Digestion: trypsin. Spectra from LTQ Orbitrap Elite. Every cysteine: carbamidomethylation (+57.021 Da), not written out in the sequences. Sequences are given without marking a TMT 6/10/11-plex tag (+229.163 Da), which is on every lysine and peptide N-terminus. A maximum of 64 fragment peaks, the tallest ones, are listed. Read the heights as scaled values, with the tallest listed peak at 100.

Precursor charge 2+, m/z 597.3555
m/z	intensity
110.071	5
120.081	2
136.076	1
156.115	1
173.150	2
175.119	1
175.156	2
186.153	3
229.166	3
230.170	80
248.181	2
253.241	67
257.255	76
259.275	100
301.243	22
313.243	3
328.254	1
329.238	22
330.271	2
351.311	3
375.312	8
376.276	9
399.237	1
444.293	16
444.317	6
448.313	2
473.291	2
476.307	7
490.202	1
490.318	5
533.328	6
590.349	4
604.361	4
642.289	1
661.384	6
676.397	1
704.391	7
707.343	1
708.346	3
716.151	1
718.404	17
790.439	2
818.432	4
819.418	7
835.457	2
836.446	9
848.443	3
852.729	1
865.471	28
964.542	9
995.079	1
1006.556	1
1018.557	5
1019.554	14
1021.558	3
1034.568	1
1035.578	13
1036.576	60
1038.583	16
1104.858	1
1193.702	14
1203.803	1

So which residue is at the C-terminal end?
It is lysine (K).

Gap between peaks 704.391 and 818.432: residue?
The step is 114.041; asparagine (N) has residue mass 114.043 and matches it.

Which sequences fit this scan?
{"VFGGNNK": "99%"}

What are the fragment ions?
whole tag at 230.170, y6 at 865.471, a1 at 301.243, b1 at 329.238, y5 at 718.404, precursor at 1193.702, y1 at 376.276, b5 at 704.391, b2 at 476.307, b3 at 533.328, y4 at 661.384, y2 at 490.318, y3 at 604.361, b6 at 818.432, b4 at 590.349, y6-NH3 at 848.443, immonium F at 120.081, a6 at 790.439, a2 at 448.313, y2-NH3 at 473.291, a5 at 676.397

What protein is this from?
Signal transducer and activator of transcription 5B (MGAL_10B092482, A0A8B6EWX1), residues 646 to 652.